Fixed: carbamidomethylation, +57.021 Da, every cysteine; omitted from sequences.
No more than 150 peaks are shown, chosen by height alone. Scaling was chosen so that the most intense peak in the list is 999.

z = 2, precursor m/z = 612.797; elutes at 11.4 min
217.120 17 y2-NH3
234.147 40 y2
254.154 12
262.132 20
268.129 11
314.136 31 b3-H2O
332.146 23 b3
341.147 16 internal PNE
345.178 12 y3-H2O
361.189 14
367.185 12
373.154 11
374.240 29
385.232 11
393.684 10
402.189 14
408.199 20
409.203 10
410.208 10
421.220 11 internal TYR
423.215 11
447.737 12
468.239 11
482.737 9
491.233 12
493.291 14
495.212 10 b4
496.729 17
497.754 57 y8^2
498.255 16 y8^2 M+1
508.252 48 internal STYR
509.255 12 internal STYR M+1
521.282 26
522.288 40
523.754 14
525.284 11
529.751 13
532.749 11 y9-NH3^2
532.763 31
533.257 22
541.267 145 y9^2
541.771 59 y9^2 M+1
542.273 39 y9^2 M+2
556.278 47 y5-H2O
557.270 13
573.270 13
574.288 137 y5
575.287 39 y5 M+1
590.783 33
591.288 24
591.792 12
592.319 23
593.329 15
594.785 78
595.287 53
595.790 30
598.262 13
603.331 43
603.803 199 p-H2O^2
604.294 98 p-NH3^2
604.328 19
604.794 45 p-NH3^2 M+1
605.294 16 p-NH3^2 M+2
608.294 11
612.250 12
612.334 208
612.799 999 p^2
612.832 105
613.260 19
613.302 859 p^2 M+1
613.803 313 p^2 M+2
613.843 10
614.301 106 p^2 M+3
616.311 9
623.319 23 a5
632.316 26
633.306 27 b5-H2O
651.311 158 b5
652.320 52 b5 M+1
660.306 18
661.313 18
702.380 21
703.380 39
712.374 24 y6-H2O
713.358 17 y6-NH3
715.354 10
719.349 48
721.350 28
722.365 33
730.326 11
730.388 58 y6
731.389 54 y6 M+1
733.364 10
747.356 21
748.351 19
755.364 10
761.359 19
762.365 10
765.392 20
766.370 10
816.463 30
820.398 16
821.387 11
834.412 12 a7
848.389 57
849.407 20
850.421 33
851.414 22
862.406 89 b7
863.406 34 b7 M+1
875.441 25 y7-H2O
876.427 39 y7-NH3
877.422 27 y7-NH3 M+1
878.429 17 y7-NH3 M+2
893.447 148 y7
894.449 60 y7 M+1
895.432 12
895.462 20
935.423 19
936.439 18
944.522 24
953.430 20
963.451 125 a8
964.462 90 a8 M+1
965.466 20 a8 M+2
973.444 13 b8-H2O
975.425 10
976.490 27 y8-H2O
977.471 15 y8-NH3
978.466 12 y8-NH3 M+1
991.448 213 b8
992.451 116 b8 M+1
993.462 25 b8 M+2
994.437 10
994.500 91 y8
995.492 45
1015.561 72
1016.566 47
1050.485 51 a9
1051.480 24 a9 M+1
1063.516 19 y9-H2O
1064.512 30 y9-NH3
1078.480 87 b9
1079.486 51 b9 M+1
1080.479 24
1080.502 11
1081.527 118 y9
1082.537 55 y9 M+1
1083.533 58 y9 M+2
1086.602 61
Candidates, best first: {"[Acetyl]-TSTYRPNESK": "99%"}
Modifications: acetylation on the N-terminus
Formula: C51H81N15O20
Calculated monoisotopic mass: 1223.5782 Da
Bonds covered: 8 of 9
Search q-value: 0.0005
Observed mass: 1223.579 Da

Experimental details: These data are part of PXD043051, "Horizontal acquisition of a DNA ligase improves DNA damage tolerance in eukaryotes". Species sampled: Adineta vaga. Sample details: material: whole animal soluble protein extract. The digestion used trypsin. MS used: timsTOF Pro.